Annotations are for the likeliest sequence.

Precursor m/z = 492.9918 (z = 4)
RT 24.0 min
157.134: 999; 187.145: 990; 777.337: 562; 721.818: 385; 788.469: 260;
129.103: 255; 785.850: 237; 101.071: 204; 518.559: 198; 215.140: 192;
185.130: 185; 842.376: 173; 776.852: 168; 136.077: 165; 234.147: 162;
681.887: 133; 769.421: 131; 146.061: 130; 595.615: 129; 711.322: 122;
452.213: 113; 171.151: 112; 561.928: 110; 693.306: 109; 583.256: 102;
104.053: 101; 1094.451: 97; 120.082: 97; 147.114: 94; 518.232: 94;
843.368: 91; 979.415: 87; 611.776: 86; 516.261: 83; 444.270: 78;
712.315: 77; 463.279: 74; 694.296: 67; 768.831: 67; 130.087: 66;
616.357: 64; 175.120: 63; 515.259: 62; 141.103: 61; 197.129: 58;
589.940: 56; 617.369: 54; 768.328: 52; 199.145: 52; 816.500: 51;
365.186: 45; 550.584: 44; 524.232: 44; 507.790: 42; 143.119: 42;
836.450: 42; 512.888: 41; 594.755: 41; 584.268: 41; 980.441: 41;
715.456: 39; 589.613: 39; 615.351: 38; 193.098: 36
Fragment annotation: 147.114: y1; 234.147: y2; 365.186: y3; 452.213: y4; 583.256: y5; 711.322: y6; 979.415: y8; 1094.451: y9; 611.776: y10(2+); 693.306: y11(2+); 721.818: y12(2+); 785.850: y13(2+); 524.232: y13(3+); 842.376: y14(2+); 561.928: y14(3+); 595.615: y15(3+); 185.130: b2; 129.103: y1-H2O; 130.087: y1-NH3; 694.296: y6-NH3; 776.852: y13-H2O(2+); 777.337: y13-NH3(2+); 157.134: a2; 187.145: internal-IT-CO; 197.129: internal-IT-H2O; 215.140: internal-IT; 101.071: imm(Q); 104.053: imm(M); 136.077: imm(Y)
Shortlist:
- AITLQGYKDHMQMSMSK - 0.99
PTMs: none
Calculated mass: 1967.9267 Da
Matched intensity: 70%
Cleavages seen: 14 of 16
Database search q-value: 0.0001

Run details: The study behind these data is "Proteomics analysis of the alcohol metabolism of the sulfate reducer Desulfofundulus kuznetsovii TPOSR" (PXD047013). Origin (species): Desulfofundulus sp. TPOSR. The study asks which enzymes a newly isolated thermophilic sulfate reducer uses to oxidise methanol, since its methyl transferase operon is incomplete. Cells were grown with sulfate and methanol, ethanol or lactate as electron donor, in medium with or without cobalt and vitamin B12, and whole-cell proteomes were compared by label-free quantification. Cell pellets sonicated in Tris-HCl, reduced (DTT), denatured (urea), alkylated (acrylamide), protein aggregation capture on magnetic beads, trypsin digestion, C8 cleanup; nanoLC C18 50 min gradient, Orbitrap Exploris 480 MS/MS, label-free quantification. Experimental condition: strain: TPOSR (DSM 110707); genome: GCF_011393055.1; material: cells; treatment: lactate (20 mM) as electron donor; time: mid-exponential phase. Enzyme used for proteolysis: trypsin. Mass spectrometer: Orbitrap Exploris 480. Fragmentation method: HCD.